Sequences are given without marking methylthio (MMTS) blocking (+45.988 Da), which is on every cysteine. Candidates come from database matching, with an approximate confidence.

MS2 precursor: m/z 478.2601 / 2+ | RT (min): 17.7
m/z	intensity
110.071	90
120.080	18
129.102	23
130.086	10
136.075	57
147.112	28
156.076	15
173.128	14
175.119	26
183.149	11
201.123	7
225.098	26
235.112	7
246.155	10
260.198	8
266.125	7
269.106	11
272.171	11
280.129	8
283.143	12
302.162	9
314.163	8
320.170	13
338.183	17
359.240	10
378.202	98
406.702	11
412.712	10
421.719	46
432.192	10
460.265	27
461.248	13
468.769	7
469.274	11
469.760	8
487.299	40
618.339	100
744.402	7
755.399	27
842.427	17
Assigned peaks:
618.34: y5
378.20: y6^2
110.07: immonium H
421.72: y7^2
487.30: y4
755.40: y6
225.10: int. SH
175.12: y1
338.18: b3
842.43: y7
173.13: a2
320.17: b3-18
269.11: int. HM
359.24: y3
412.71: y7-18^2
246.16: y2
201.12: b2
235.11: b4^2
Call: LSHMQLAR
Assignment confidence: 99%
Chemical formula: C40H70N14O11S
Intensity explained: 64%
Precursor neutral mass: 954.506 Da
Order not fixed by the main ion series: none

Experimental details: The digesting enzyme was trypsin. Fragmentation by HCD; spectra measured on Orbitrap Exploris 480.